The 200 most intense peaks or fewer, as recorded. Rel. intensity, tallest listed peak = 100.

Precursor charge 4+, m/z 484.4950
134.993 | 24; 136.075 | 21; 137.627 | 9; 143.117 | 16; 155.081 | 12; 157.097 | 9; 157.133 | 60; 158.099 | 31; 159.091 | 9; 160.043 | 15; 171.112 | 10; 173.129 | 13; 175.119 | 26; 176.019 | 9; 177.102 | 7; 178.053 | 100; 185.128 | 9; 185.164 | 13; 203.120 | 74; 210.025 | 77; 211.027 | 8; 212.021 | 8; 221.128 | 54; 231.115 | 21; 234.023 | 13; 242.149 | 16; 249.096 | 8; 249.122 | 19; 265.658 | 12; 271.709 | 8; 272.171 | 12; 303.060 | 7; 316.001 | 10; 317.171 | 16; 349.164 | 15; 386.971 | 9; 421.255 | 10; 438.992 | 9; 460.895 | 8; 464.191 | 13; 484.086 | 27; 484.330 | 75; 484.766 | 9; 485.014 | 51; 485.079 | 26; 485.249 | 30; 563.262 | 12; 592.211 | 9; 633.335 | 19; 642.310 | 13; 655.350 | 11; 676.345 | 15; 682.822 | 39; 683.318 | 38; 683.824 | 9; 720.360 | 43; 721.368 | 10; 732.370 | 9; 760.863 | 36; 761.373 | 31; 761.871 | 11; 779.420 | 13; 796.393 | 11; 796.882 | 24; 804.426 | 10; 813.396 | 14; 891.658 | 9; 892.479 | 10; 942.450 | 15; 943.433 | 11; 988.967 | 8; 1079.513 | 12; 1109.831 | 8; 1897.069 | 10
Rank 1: MVLAGVGVEHEHLVDCAR
Confidence: almost certain
Modifications: none; Calculated monoisotopic mass: 1933.9502 Da; Precursor error: +0.3 ppm; Matched intensity: 25%; Cleavages seen: 13 of 17; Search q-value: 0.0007; Protein: Mitochondrial-processing peptidase subunit alpha (PMPCA, Q10713); Order taken from the database: M1-V2, G7-E9, C16-A17
Ion assignments:
y(1) 175.119
a(2) 203.120
b(2) 231.115
LAG internal 242.149
y(3) 349.164
y(4) 464.191
y(5) 563.262
y(6) 676.345
y(12)++ 682.822
y(12)++ isotope 683.318
y(12)++ 2nd isotope 683.824
y(13)++ 732.370
y(14)++ 760.863
y(15)++ 796.393
y(7) 813.396
y(8) 942.450
y(9) 1079.513

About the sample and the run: Organisms in this study: Homo sapiens and Mus musculus. Protein digestion was performed with trypsin. The measurements were made on Q Exactive.